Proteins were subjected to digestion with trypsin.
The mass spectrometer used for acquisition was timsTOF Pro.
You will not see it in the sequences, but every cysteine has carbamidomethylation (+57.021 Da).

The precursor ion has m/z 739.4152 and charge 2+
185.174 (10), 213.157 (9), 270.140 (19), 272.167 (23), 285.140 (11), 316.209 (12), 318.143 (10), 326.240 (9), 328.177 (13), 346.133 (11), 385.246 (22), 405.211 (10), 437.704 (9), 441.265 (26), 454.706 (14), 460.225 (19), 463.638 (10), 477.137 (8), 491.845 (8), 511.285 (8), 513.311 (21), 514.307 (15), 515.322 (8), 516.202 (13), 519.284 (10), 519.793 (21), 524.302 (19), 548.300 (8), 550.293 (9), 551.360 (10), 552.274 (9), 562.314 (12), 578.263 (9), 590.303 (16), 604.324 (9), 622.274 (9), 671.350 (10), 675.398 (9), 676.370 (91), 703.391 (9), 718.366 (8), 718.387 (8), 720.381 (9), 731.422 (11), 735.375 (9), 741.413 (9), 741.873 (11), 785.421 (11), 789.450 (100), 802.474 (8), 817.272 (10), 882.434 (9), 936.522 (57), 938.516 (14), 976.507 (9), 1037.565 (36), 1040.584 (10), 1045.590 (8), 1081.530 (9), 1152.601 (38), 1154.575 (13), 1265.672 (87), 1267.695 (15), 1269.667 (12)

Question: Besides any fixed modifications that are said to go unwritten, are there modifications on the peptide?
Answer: No reportable modification.

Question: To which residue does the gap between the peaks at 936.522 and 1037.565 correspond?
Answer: Spacing 101.043 -> threonine (T), residue mass 101.048.

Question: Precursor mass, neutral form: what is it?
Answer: Applying (m/z − 1.00728) × 2 yields 1476.816 Da.

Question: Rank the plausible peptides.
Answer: IVLDTFIYQIPR, firm, 99%

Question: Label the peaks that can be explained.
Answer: 213.16: b2, 272.17: y2, 326.24: b3, 385.25: y3, 405.21: IYQ internal, 441.27: b4, 513.31: y4, 519.28: y8^2+, 524.30: b5-H2O, 552.27: FIYQ internal, 676.37: y5, 789.45: y6, 802.47: b7, 936.52: y7, 1037.57: y8, 1152.60: y9, 1265.67: y10

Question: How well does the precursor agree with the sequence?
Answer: With a calculated m/z of 739.4243, the error comes to -12.3 ppm.